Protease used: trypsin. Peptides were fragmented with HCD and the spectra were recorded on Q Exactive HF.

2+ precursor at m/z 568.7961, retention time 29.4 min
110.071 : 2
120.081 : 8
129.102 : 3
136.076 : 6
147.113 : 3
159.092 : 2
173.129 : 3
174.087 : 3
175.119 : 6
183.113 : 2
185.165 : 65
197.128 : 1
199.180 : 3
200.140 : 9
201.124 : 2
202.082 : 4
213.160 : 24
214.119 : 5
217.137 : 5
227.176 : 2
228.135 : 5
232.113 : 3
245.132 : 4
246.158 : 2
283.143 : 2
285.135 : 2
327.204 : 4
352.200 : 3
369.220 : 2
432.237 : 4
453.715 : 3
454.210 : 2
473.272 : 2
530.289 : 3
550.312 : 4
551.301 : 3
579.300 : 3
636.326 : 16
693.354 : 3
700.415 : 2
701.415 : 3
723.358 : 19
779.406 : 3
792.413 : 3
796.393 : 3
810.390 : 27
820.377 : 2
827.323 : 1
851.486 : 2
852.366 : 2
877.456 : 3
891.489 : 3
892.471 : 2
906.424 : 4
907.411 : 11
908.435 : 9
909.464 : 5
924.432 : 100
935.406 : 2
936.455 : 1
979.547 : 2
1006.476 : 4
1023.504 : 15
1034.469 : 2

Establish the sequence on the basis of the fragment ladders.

A neutral mass of 1135.578 Da follows from the precursor at m/z 568.7961 with charge 2+.

Start at 19.018 (water plus a proton) and follow the y series from the C-terminus:
y1 175.119: +156.101 = R
y2 246.158: +71.039 = A
y3 432.237: +186.079 = W
y4 579.300: +147.063 = F
y5 636.326: +57.026 = G
y6 723.358: +87.032 = S
y7 810.390: +87.032 = S
y8 924.432: +114.042 = N
y9 1023.504: +99.072 = V
Last y ion to whole peptide (MH+): 113.08 = L/I

Stepping through the b ions from the N-terminus, beginning from a proton (1.007):
b2 213.160: +212.153 = maybe L/I + V; order not shown
b3 327.204: +114.044 = N

With a calculated mass of 1135.577 Da, IVNSSGFWAR is the matched peptide. Telling L from I takes more than these masses.

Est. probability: 0.99
Matched peaks: 175.119 -> y(1), 246.158 -> y(2), 432.237 -> y(3), 579.300 -> y(4), 636.326 -> y(5), 723.358 -> y(6), 810.390 -> y(7), 924.432 -> y(8), 1023.504 -> y(9), 213.160 -> b(2), 327.204 -> b(3), 906.424 -> y(8)-H2O, 907.411 -> y(8)-NH3, 453.715 -> y(8)-H2O^2, 454.210 -> y(8)-NH3^2, 1006.476 -> y(9)-NH3, 185.165 -> a(2), 174.087 -> internal-NS-CO, 202.082 -> internal-NS, 214.119 -> internal-VN, 120.081 -> imm(F), 159.092 -> imm(W)